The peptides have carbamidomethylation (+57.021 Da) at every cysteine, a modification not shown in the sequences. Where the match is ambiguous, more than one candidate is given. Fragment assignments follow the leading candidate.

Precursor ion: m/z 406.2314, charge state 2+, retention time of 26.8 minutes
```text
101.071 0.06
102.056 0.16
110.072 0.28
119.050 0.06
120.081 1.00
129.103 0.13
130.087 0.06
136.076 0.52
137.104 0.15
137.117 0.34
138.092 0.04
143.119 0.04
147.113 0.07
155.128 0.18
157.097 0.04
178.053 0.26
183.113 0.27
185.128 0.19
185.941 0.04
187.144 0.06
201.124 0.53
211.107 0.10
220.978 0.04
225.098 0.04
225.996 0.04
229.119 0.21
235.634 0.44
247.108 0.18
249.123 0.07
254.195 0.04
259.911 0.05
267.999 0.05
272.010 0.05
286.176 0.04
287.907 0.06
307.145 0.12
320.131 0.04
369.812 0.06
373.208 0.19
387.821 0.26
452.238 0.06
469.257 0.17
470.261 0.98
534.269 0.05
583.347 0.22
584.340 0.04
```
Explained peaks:
mz,ion
185.128,y_1
286.176,y_2
373.208,y_3
470.261,y_4
235.634,y_4^2
583.347,y_5
229.119,b_2
211.107,b_2-H2O
102.056,a_1
201.124,a_2
Ranked matches:
  EVLPSTR[Label:13C(6)15N(4)] (prob. 99%)
PTMs: a heavy SILAC label on R7; Chemical formula: C28[13C]6H60N6[15N]4O12; Precursor mass error: +0.9 ppm; Explained intensity: 38%; Backbone bonds with an ion: 5 of 6; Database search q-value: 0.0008; Protein match: Staphylococcal nuclease domain-containing protein 1 (SND1, Q7KZF4); Residues: 770-776; Stretches of unproven order: E1-V2

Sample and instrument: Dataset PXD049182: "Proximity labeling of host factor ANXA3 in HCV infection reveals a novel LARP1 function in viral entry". Recorded for this sample: organism: Homo sapiens; hepatitis C virus; strain: Huh7.5; material: cell lysate streptavidin pull-down; extract: biotinylated proteins, streptavidin enrichment, in-gel trypsin digest. Digestion of the proteins employed trypsin. Which instrument and fragmentation? Q Exactive and HCD.